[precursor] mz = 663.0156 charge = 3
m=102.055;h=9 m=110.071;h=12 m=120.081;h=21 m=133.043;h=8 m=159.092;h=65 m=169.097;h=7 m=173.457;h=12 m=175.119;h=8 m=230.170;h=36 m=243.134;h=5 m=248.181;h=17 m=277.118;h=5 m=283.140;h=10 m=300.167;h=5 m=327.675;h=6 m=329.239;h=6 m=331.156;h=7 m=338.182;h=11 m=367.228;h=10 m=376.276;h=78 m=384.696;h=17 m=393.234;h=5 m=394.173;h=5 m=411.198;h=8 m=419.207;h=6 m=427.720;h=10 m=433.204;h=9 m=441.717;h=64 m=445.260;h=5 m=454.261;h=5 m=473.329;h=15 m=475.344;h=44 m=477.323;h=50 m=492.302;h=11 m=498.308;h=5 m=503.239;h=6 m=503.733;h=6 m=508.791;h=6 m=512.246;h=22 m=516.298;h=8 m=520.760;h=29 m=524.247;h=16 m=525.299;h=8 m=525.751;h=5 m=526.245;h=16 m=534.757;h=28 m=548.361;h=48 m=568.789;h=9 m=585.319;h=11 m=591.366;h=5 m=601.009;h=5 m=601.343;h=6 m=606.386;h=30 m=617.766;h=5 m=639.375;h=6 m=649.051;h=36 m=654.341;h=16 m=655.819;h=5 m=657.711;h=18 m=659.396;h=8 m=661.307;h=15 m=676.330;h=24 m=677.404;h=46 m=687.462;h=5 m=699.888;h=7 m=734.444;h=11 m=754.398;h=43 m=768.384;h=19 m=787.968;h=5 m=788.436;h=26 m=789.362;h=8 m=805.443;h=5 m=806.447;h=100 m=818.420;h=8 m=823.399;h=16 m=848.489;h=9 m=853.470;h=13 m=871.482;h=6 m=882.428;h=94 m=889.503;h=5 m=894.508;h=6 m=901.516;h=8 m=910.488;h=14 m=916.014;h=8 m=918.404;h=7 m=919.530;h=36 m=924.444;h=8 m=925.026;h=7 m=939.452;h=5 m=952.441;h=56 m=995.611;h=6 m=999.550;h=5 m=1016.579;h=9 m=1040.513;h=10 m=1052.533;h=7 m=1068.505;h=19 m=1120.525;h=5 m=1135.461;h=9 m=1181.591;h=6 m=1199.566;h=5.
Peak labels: {"imm E": 102.06, "imm H": 110.07, "imm W": 159.09, "tag ion": 230.17, "int(IE)": 243.13, "b4++": 327.68, "b1": 367.23, "y1": 376.28, "b5++": 384.70, "b6-NH3++": 433.20, "b6++": 441.72, "b2": 454.26, "y2": 477.32, "b3": 525.30, "b7-H2O++": 525.75, "b7-NH3++": 526.25, "b7++": 534.76, "y3": 548.36, "b4": 654.34, "b9++": 655.82, "y4-H2O": 659.40, "y4": 677.40, "b5": 768.38, "y5-H2O": 788.44, "y5": 806.45, "b6": 882.43, "y6-H2O": 901.52, "y6": 919.53, "a7": 1040.51, "b7": 1068.51, "b8": 1181.59}
Possible sequences:
- [TMT6plex]-HSAENNWIEEATK[TMT6plex]: 99%
Modifications: a TMT 6/10/11-plex tag on the N-terminus and a TMT 6/10/11-plex tag on K13
Chemical formula: C81[13C]8H137N21[15N]2O28
Mass error: +1.9 ppm
Share of listed intensity explained: 52%
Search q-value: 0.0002
Protein match: Dynein axonemal light chain 1 (DNAL1, Q4LDG9)
Residues: 156-168
Protein's organism: Homo sapiens
Observed mass: 1986.025 Da
Stretches of unproven order: none

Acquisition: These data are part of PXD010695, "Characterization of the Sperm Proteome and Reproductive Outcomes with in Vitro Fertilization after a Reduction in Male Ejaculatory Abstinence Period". The biological source of the sample is Homo sapiens. Experimental condition: material: sperm from semen; clinical group: normal. Cleavage enzyme: trypsin. The instrument was Orbitrap Fusion, and the fragmentation method was HCD.